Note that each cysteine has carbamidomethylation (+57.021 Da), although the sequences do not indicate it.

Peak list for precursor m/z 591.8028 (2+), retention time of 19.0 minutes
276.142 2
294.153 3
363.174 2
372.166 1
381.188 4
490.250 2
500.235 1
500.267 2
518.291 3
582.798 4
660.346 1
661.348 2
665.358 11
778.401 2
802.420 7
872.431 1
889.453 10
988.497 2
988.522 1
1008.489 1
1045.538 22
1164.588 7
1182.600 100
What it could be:
1) HGVSHFITER: 0.99
Precursor error: -2.6 ppm
Intensity explained: 92%
Backbone bonds with an ion: 8 of 9
From protein: Succinate dehydrogenase hydrophobic membrane anchor subunit (CCNA_03643, A0A0H3CDM8)
Position in protein: 39-48
Order not fixed by the main ion series: T8-E9
Annotation: b(3)-H2O 276.142, b(3) 294.153, b(4)-H2O 363.174, SHF internal 372.166, b(4) 381.188, b(5)-H2O 500.235, y(4) 518.291, p-H2O²⁺ 582.798, y(5) 665.358, b(7) 778.401, y(6) 802.420, y(7)-NH3 872.431, y(7) 889.453, y(8) 988.522, b(9) 1008.489, y(9) 1045.538, p 1182.600

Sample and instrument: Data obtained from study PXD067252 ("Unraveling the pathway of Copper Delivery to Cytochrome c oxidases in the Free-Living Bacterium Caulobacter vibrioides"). Organism(s): Caulobacter vibrioides NA1000. Sample details: strain: NA1000; material: whole cells. The protease used was trypsin. Run on timsTOF Pro.